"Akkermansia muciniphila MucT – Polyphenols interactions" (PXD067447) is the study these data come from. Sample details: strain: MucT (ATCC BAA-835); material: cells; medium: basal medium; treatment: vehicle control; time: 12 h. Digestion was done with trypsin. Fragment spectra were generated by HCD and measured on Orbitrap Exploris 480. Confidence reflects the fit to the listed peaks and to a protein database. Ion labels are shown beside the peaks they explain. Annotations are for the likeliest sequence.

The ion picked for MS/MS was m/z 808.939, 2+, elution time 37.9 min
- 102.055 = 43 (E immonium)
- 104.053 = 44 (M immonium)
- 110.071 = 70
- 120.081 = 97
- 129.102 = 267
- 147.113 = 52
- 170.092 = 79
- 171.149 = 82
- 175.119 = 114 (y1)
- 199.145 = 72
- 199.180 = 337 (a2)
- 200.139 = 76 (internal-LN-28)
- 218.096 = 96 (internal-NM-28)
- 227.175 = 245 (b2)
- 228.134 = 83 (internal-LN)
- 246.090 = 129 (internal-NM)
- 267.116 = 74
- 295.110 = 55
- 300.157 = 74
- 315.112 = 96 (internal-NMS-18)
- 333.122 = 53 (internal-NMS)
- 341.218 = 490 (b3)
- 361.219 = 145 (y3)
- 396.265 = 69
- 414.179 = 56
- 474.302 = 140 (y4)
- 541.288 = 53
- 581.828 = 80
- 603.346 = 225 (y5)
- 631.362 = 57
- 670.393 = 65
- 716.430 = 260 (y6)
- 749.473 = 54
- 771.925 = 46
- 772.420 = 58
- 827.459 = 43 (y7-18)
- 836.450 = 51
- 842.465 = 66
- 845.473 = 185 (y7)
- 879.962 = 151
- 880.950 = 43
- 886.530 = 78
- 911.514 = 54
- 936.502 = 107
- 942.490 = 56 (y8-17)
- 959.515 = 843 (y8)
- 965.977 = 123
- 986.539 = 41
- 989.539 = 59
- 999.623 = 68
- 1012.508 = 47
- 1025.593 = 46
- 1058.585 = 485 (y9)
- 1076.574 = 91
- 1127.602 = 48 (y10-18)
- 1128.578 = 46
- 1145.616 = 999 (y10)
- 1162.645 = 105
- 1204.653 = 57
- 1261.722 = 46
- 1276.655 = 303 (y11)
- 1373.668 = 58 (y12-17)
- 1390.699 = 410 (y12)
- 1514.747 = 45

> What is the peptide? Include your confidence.
LLNMSVNEIELSVR
Confidence in the match: confident, 99%

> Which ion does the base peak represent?
Peak at m/z 1145.616, assigned y10: the last 10 residues (SVNEIELSVR), charge 1+.